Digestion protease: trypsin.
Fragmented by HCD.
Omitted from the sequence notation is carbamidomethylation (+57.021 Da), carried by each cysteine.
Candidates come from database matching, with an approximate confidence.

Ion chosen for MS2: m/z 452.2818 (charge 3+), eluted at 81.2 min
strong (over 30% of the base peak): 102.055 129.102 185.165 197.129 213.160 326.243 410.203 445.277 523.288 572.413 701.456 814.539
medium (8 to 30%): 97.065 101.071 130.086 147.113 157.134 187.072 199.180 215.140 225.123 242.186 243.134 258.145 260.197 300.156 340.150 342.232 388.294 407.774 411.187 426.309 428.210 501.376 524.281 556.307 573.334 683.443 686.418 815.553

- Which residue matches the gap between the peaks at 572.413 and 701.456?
  The difference is 129.043, which corresponds to glutamate (E), residue mass 129.043.

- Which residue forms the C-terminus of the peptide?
  K = lysine.

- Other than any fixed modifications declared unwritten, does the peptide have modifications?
  Modifications to report: none.

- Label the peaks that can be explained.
  a1 (101.07) | imm(E) (102.06) | y1-H2O (129.10) | y1-NH3 (130.09) | y1 (147.11) | DA internal (187.07) | LE-CO internal (215.14) | b2-NH3 (225.12) | y2-H2O (242.19) | LE internal (243.13) | y2 (260.20) | LDA internal (300.16) | b3-NH3 (340.15) | y3 (388.29) | y7(2+) (407.77) | b4-H2O (410.20) | b4-NH3 (411.19) | ALKL internal (426.31) | b4 (428.21) | y4 (501.38) | b5-H2O (523.29) | y5 (572.41) | y6-H2O (683.44) | y6 (701.46) | y7 (814.54)

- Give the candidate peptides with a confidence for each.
  QLDALLEALKLK, 0.99

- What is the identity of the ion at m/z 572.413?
  m/z 572.413 is labelled y5, which refers to the last 5 residues (ALKLK), charge 1+.

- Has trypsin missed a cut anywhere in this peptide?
  1, after K10.

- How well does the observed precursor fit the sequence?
  Theoretical m/z 452.2817; mass error +0.3 ppm.